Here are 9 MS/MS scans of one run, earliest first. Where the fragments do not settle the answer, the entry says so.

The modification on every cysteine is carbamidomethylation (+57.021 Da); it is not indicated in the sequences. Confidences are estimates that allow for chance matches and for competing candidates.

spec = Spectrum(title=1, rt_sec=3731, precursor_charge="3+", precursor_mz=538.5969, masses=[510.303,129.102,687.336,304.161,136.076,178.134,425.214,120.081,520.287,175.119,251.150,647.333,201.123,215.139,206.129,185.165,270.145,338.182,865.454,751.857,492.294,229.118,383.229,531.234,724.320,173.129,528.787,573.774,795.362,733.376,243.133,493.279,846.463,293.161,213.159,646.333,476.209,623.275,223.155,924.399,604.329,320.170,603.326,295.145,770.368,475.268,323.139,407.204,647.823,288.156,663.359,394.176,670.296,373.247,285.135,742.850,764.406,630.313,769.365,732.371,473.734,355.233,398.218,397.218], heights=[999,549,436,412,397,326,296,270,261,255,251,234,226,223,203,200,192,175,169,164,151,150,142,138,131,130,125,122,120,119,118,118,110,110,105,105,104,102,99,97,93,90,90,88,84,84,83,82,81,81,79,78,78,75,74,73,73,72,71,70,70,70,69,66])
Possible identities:
#1 YKLFHEATFGDER isolated at M+1 [98%]
Assignments: 120.08 imm F, 136.08 imm Y, 175.12 y1, 304.16 y2, 476.21 y4, 531.23 y9^2, 623.28 y5, 724.32 y6, 795.36 y7, 924.40 y8

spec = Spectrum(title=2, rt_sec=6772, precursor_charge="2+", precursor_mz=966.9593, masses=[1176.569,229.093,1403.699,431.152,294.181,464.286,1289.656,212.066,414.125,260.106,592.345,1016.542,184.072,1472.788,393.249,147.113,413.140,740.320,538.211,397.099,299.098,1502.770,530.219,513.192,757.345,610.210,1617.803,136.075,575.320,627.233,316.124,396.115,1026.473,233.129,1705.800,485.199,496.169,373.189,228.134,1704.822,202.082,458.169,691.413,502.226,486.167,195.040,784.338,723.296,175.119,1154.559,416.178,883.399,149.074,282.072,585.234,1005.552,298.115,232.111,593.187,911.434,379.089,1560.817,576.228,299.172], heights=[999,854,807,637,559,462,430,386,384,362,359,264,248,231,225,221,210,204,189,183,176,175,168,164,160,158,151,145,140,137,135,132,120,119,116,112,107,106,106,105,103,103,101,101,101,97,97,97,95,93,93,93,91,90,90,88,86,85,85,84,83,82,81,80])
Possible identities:
#1 NNSDVNLCN[Ammonia-loss]DLVQAVFK [70%]
#2 anything else [30%]
Assignments: 147.11 y1, 184.07 int NS-H2O, 202.08 int NS, 212.07 b2-NH3, 228.13 int NL, 229.09 b2, 294.18 y2, 298.12 b3-H2O, 299.10 b3-NH3, 299.17 int VQA, 316.12 b3, 393.25 y3, 413.14 b4-H2O, 414.13 b4-NH3, 416.18 int NSDV, 431.15 b4, 464.29 y4, 486.17 int LCN[Ammonia-loss]D, 502.23 a5, 513.19 b5-NH3, 530.22 b5, 575.32 y5-NH3, 592.35 y5, 627.23 b6-NH3, 691.41 y6, 740.32 b7-NH3, 757.35 b7, 1016.54 y9, 1176.57 y10, 1289.66 y11, 1403.70 y12, 1502.77 y13, 1617.80 y14, 1704.82 y15

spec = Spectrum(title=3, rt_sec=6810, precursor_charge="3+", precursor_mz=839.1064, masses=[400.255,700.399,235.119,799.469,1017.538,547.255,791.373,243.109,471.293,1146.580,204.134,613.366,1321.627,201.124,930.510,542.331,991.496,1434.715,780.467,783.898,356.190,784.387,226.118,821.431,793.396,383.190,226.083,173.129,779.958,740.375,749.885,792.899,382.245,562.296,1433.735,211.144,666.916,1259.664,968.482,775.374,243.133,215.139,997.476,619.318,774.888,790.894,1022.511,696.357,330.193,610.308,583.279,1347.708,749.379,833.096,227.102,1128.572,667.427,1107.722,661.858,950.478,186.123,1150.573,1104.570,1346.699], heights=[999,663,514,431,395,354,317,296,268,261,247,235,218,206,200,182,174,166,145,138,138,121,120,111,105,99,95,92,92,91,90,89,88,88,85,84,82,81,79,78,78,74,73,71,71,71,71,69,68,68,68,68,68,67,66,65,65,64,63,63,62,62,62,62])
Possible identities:
#1 HPLVDKYDLSSLESMVSAAAPVGK isolated at M+1 [99%]
Assignments: 173.13 int LS-CO, 186.12 y2-H2O, 201.12 int LS, 204.13 y2, 211.14 int PL, 215.14 int LE-CO, 235.12 b2, 243.13 int LE, 330.19 b3-H2O, 382.25 y4-H2O, 400.26 y4, 471.29 y5, 542.33 y6, 562.30 b5, 613.37 y7, 619.32 b11-H2O^2, 700.40 y8, 740.38 b13-H2O^2, 749.38 b13^2, 749.89 b13^2 M+1, 783.90 b14-H2O^2, 784.39 b14-NH3^2, 792.90 b14^2, 793.40 b14^2 M+1, 799.47 y9, 833.10 prec-NH3^3, 930.51 y10, 950.48 b8-H2O, 968.48 b8, 1017.54 y11, 1022.51 b19^2, 1128.57 y12-H2O, 1146.58 y12, 1259.66 y13, 1346.70 y14, 1347.71 y14 M+1, 1433.74 y15

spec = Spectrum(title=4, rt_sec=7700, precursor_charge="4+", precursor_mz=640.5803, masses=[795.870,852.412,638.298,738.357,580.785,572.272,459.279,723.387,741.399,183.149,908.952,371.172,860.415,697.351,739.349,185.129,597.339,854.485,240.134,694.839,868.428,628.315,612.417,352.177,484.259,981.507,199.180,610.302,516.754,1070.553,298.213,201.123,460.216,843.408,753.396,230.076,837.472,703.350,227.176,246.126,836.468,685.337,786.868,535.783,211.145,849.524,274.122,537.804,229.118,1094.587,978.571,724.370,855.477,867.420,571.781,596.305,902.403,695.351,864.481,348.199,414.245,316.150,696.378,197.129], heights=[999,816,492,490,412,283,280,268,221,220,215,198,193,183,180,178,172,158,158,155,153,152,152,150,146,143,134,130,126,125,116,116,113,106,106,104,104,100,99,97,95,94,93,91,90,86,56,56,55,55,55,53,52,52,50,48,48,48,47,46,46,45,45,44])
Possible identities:
#1 EKPLCILIDSLDQLTDEDGARR isolated at M+2 [99%]
Assignments: 183.15 int PL-CO, 199.18 int IL-CO, 201.12 int SL, 211.15 int PL, 227.18 int IL, 229.12 int ID, 240.13 b2-H2O, 246.13 int LC-CO, 274.12 int LC, 316.15 int IDS, 352.18 y6^2, 371.17 int PLC, 459.28 y4, 460.22 y8^2, 484.26 int PLCI, 516.75 y9^2, 571.78 y10-H2O^2, 572.27 y10-NH3^2, 580.79 y10^2, 597.34 int PLCIL, 610.30 b5-H2O, 628.32 b5, 638.30 y11^2, 685.34 y6-H2O, 694.84 y12^2, 697.35 y18^3, 703.35 y6, 723.39 b6-H2O, 724.37 b6-NH3, 738.36 y13^2, 741.40 b6, 786.87 y14-H2O^2, 795.87 y14^2, 836.47 b7-H2O, 837.47 b7-H2O M+1, 843.41 y15-H2O^2, 852.41 y15^2, 854.49 b7, 902.40 y8-NH3, 908.95 y16^2

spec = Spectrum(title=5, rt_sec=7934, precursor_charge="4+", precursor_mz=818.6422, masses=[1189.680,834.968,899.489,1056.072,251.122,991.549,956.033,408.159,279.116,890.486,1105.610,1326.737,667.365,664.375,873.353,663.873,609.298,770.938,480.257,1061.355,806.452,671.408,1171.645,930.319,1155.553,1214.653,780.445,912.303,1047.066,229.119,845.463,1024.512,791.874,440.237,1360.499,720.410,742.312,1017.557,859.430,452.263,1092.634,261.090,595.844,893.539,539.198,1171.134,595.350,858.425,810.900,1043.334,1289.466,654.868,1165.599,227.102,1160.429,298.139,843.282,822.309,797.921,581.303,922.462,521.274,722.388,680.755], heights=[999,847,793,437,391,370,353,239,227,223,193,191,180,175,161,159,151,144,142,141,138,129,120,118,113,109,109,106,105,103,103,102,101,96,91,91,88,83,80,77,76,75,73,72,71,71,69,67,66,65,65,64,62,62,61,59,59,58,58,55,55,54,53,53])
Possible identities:
#1 FMEMSGCSMVEAIEGATLHPAQLLNIQHR isolated at M+1 [99%]
Assignments: 229.12 int VE, 251.12 a2, 261.09 int ME, 279.12 b2, 408.16 b3, 440.24 y3, 539.20 b4, 595.35 y10^2, 663.87 y11^2, 664.38 y11^2 M+1, 667.37 y5, 720.41 y12^2, 770.94 y13^2, 780.45 y6, 806.45 y14^2, 834.97 y15^2, 843.28 b7, 890.49 y16-H2O^2, 893.54 y7, 899.49 y16^2, 912.30 b8-H2O, 930.32 b8, 956.03 y17^2, 991.55 y18^2, 1043.33 b9-H2O, 1047.07 y19-H2O^2, 1056.07 y19^2, 1061.36 b9, 1092.63 y9, 1105.61 y20^2, 1160.43 b10, 1171.13 y21^2, 1171.65 y21^2 M+1, 1189.68 y10, 1214.65 y22^2, 1289.47 b11, 1326.74 y11, 1360.50 b12

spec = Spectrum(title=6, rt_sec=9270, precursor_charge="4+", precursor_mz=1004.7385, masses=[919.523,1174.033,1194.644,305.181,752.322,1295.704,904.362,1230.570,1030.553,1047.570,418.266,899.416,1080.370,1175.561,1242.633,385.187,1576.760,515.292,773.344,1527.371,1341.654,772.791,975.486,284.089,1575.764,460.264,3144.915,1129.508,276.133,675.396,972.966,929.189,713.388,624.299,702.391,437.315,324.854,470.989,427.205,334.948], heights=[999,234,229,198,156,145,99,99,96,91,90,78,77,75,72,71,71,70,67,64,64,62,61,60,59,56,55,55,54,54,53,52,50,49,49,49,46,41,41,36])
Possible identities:
#1 EGPDGSNLFIYHLPQEFTDADLMQTFQPFGTVISAK isolated at M+2 [90%]
Assignments: 276.13 int FQ, 305.18 y3, 418.27 y4, 460.26 y9^2, 515.29 y10-H2O^2, 675.40 y7, 752.32 b8-H2O, 899.42 b16^2, 919.52 y9, 972.97 b17^2, 1030.55 y10-NH3, 1047.57 y10, 1174.03 b21^2, 1194.64 y11, 1230.57 b22^2, 1295.70 y12

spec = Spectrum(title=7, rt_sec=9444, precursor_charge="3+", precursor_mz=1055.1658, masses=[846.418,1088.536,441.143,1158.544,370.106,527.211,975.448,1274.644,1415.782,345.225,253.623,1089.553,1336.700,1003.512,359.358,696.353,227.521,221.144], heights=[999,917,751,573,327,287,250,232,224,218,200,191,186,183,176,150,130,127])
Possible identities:
#1 N[Deamidated]GQPEPFSSQDCLSLVQSVIEPMASDGLR isolated at M+1 [50%]
#2 anything else [50%]
Assignments: 345.23 y3, 527.21 b5, 846.42 y8, 975.45 y9, 1088.54 y10, 1274.64 y12

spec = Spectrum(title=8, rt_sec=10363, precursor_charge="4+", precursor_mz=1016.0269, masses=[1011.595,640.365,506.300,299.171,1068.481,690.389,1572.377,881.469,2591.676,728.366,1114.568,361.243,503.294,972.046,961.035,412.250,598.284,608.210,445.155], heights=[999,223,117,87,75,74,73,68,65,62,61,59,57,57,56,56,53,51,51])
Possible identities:
#1 IANLLDPGSPFLELSQLAGYELYGEEEVPAGGIITGIGR isolated at M+2 [45%]
#2 IANLLDPGSPFLELSQ[Deamidated]LAGYELYGEEEVPAGGIITGIGR isolated at M+1 [15%]
#3 anything else [40%]
Deamidation and a 13C precursor both add about 1 Da.
Assignments (top candidate): 299.17 b3, 412.25 b4, 445.16 int GEEE, 503.29 y5, 506.30 y11^2, 640.37 b6, 881.47 b9, 1011.60 y11

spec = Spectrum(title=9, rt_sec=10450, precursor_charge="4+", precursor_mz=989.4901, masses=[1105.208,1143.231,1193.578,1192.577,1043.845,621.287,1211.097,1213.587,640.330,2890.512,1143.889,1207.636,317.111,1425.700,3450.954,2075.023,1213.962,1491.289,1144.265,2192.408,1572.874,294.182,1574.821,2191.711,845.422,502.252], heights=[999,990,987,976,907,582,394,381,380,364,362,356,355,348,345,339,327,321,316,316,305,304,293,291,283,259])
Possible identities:
#1 SNDPLLSVFMWGVSHTIN[Deamidated]ELAHVNVPVMLMPDDFK isolated at M+1 [30%]
#2 SNDPLLSVFMWGVSHTINELAHVN[Deamidated]VPVMLMPDDFK isolated at M+1 [25%]
#3 anything else [45%]
Assignments (top candidate): 294.18 y2, 317.11 b3, 621.29 y5, 640.33 b6, 1143.23 y30^3, 1192.58 y10, 1193.58 y10 M+1, 1211.10 y21^2, 1425.70 y25^2

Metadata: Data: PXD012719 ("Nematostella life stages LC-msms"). Species: Nematostella vectensis. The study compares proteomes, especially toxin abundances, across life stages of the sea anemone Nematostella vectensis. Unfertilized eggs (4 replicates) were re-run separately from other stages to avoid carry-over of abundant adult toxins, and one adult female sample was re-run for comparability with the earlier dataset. Digested with trypsin. Fragmentation was carried out by HCD, with Q Exactive as the instrument.